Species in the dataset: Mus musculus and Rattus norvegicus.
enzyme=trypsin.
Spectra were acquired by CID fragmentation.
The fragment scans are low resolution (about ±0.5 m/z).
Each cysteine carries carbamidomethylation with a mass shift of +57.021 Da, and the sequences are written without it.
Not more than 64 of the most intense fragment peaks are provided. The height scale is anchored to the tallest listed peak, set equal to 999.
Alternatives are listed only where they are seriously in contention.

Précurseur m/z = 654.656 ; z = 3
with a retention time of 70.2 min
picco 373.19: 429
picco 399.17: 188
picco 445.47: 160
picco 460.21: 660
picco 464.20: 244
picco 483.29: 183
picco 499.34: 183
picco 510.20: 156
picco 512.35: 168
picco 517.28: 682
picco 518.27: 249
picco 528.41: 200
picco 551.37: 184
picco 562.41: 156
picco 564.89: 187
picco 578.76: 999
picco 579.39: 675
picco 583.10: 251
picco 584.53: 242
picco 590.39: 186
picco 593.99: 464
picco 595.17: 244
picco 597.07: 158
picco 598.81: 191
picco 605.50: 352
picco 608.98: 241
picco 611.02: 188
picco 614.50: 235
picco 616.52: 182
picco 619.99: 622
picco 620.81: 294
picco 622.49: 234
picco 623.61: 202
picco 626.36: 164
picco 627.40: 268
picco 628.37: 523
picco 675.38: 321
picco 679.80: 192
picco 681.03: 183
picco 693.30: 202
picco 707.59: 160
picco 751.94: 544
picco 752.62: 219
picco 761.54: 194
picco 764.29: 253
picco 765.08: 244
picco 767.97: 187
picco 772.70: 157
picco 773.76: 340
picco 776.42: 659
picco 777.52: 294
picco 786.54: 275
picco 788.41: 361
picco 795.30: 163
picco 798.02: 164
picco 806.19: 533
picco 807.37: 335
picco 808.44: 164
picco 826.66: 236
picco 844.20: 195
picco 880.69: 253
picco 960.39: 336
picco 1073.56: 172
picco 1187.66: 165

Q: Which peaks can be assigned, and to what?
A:
y3 373.19
b4-H2O 399.17
y4 460.21
y5 517.28
y5 isotope 518.27
b10-H2O²⁺ 528.41
y11²⁺ 578.76
b11²⁺ 593.99
b6 693.30
b14²⁺ 751.94
y14²⁺ 773.76
y7 776.42
y7 isotope 777.52
b15-H2O²⁺ 786.54
b15²⁺ 795.30
b7 806.19
b7 isotope 807.37
b9 960.39
b10 1073.56

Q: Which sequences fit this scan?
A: EEASFELPGLLMQGSPEK, 99%

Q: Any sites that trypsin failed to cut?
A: Missed sites: 0.

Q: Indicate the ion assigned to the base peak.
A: m/z 578.76 is y11²⁺: the last 11 residues (PGLLMQGSPEK), charge 2+.

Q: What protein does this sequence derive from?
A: Rab11 family-interacting protein 2 (Rab11fip2, G3XA57, Mus musculus), residues 62 to 79.

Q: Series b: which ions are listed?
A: b6, b7, b9, b10, b11, b14 and b15.